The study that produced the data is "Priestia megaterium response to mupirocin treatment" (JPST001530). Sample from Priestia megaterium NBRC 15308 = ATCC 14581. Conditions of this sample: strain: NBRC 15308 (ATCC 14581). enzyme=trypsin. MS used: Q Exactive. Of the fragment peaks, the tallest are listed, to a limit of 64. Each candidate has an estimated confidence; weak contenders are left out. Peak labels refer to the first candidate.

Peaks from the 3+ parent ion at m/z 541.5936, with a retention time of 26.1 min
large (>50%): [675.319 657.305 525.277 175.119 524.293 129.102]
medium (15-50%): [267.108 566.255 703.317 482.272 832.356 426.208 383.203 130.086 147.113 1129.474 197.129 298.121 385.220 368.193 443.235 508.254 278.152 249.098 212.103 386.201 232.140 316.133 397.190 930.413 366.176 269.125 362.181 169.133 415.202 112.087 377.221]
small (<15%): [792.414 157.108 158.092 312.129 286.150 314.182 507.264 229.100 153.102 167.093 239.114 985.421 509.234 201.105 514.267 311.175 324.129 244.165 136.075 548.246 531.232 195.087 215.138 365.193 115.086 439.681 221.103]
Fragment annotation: {"675.319": "a6", "129.102": "y1-H2O", "267.108": "b2", "566.255": "b5", "703.317": "b6", "832.356": "b7", "130.086": "y1-NH3", "147.113": "y1", "1129.474": "b10-H2O", "298.121": "int(PMS-H2O)", "278.152": "y2", "249.098": "b2-H2O", "316.133": "int(PMS)", "362.181": "b3-H2O", "415.202": "int(PMSV)", "377.221": "y3", "239.114": "a2", "509.234": "b4", "514.267": "int(PMSVV)", "324.129": "int(EGH)", "548.246": "b5-H2O"}
Best candidate: HEIEGHEPMSVVMK (high, 99%)
Modified residues: none | Theoretical neutral mass: 1621.7592 Da | Precursor error: -0.2 ppm | Bonds covered: 8 of 13 | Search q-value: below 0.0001 | Protein: BrxA/BrxB family bacilliredoxin (BG04_1351, A0A0B6AMA7) | Location: 120-133 | Protein's organism: Priestia megaterium